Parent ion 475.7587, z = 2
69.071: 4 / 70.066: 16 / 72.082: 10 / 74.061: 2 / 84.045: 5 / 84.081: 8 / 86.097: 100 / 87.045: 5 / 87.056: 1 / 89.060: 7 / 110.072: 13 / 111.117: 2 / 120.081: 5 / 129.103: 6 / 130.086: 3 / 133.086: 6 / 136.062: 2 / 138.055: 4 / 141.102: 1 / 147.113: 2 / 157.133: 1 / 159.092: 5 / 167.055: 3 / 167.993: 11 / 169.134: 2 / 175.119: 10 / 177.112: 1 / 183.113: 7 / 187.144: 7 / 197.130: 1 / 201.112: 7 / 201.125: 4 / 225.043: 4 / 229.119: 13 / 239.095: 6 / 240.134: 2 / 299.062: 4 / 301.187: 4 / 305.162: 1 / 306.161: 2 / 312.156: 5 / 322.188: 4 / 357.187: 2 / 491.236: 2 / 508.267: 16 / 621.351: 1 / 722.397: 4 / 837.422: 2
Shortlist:
* IDTIWFR 99%
Precursor mass error: +0.7 ppm
Intensity explained: 52%
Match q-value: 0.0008
Order not fixed by the main ion series: none
Peak assignments:
- 175.119: y1
- 322.188: y2
- 508.267: y3
- 621.351: y4
- 722.397: y5
- 837.422: y6
- 229.119: b2
- 305.162: y2-NH3
- 491.236: y3-NH3
- 312.156: b3-H2O
- 201.125: a2
- 74.061: immonium T
- 86.097: immonium L/I
- 120.081: immonium F
- 159.092: immonium W

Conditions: Protein cleavage by trypsin.